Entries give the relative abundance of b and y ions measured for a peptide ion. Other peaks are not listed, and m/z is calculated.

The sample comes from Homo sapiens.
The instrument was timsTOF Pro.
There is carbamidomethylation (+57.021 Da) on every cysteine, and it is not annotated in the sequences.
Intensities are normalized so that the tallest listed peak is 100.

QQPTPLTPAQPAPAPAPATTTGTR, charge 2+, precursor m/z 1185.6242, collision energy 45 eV
257.1244   85 b2
354.1772   44 b3
434.2358   41 y4
455.2249   42 b4
535.2834   21 y5
552.2776   10 b5
636.3311   50 y6
665.3617   57 b6
707.3682   53 y7
766.4094   58 b7
804.4210   100 y8
934.4993   44 b9
972.5109   44 y10
1043.5480   55 y11
1062.5579   50 b10
1140.6007   56 y12
1230.6477   21 b12
1308.6907   25 y14
1398.7375   10 b14
1604.8391   26 y17

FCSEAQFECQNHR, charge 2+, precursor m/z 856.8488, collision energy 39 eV
308.1064   73 b2
312.1779   60 y2
395.1384   56 b3
426.2208   100 y3
524.1810   44 b4
554.2794   87 y4
595.2181   74 b5
714.3100   34 y5
723.2767   88 b6
843.3526   96 y6
870.3451   48 b7
990.4210   68 y7
999.3876   66 b8
1118.4796   64 y8
1189.5167   49 y9
1405.5913   40 y11

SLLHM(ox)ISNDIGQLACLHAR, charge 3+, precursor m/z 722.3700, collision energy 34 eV
364.1870   58 y6++
420.7291   89 y7++
451.2664   24 b4
496.2990   34 y4
514.2475   85 b9++
569.8111   37 y10++
570.7896   100 b10++
599.3002   60 b11++
656.3297   57 y5
663.3295   88 b12++
711.3858   45 b6
727.3668   89 y6
840.4509   77 y7
857.9218   59 y15++
926.4512   83 y16++
1025.5309   10 y9
1027.4877   28 b9
1140.5718   10 b10
1197.5933   22 b11

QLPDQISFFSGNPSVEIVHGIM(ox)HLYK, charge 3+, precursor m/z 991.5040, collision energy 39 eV
310.1761   83 y2
454.2296   90 b4
507.7631   60 y8++
560.3191   73 y4
582.2882   100 b5
678.3607   27 y11++
695.3723   88 b6
707.3545   55 y5
782.4043   58 b7
819.9373   85 y14++
820.4386   90 y6
876.9587   81 y15++
877.4600   33 y7
905.4694   58 y16++
929.4727   14 b8
948.9855   62 y17++
1014.5189   49 y8
1022.5197   95 y18++
1048.5260   17 b19++
1096.0538   44 y19++
1133.5787   68 b21++
1139.5699   78 y20++
1196.1119   59 y21++
1220.5946   37 b11
1275.6260   77 b23++
1317.6547   67 y23++
1334.6376   29 b12
1355.7140   44 y11
1366.1810   62 y24++
1422.7231   13 y25++

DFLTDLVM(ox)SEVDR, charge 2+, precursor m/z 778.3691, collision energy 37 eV
263.1026   80 b2
376.1867   69 b3
389.2143   45 y3
477.2344   83 b4
518.2569   50 y4
592.2613   20 b5
605.2889   45 y5
705.3454   83 b6
752.3243   100 y6
804.4138   32 b7
851.3928   41 y7
964.4768   32 y8
1079.5038   20 y9
1180.5514   33 y10

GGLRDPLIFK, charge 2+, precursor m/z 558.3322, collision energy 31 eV
294.1812   73 y2
384.2354   41 b4
407.2653   13 y3
499.2623   30 b5
596.3151   38 b6
617.4021   59 y5
709.3992   100 b7
732.4291   18 y6
822.4832   85 b8
969.5516   27 b9

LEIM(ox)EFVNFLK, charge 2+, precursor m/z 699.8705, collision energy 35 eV
243.1339   73 b2
260.1969   57 y2
356.2180   35 b3
407.2653   35 y3
503.2534   12 b4
521.3082   70 y4
620.3766   55 y5
632.2960   22 b5
767.4450   56 y6
779.3644   19 b6
878.4328   8 b7
896.4876   100 y7
992.4758   23 b8
1043.5231   38 y8
1139.5442   4 b9
1156.6071   33 y9
1285.6497   17 y10

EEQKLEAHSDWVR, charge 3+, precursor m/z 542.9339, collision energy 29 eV
314.6687   27 b5++
387.1510   50 b3
400.1959   35 y6++
435.7145   46 y7++
460.2667   69 y3
483.2380   8 b8++
500.2358   37 y8++
556.7778   44 y9++
575.2936   47 y4
620.8253   49 y10++
628.3301   78 b5
662.3256   100 y5
684.8546   31 y11++
757.3727   18 b6
799.3846   32 y6
870.4217   31 y7
965.4687   18 b8
999.4643   8 y8
1112.5483   18 y9